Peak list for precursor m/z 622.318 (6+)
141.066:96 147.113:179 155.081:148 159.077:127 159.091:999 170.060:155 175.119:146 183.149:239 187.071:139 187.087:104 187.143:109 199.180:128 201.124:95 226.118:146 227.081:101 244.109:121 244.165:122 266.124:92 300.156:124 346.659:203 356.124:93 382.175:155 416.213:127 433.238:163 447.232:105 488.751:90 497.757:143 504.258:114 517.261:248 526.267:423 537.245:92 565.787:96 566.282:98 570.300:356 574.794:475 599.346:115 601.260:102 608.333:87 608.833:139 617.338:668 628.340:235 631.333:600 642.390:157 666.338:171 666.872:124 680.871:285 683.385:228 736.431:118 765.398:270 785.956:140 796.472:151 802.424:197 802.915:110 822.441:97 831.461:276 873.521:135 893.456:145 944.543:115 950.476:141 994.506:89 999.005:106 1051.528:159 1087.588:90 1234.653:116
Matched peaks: 141.066 = internal TG-H2O, 147.113 = y1, 155.081 = internal GP, 159.077 = internal TG, 159.091 = immonium W, 187.071 = internal GE, 244.109 = internal WG, 266.124 = internal HQ, 382.175 = internal AFY, 416.213 = y4-NH3, 433.238 = y4, 447.232 = b8^2, 488.751 = b9-H2O^2, 497.757 = b9^2, 517.261 = b10-H2O^2, 526.267 = b10^2, 565.787 = b11-H2O^2, 566.282 = b11-NH3^2, 570.300 = y5, 574.794 = b11^2, 608.833 = y10-H2O^2, 628.340 = b6, 631.333 = b12^2, 666.338 = y18^3, 680.871 = b13^2, 683.385 = y6, 765.398 = b7, 796.472 = y7, 802.424 = b15^2, 893.456 = b8, 950.476 = y17^2, 994.506 = b9, 999.005 = y18^2, 1051.528 = b10, 1087.588 = y9, 1234.653 = y10
Sequence: SGIRVDHQTGPIVWGEPGTNGQHAFYQLIHQGTK
Est. probability: 99%
Backbone bonds with an ion: 18 of 33
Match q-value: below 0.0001

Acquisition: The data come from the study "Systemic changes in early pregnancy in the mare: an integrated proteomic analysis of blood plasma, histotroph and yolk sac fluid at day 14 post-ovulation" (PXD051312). Organism of origin: Equus caballus. Enzyme: trypsin. Fragmented using HCD.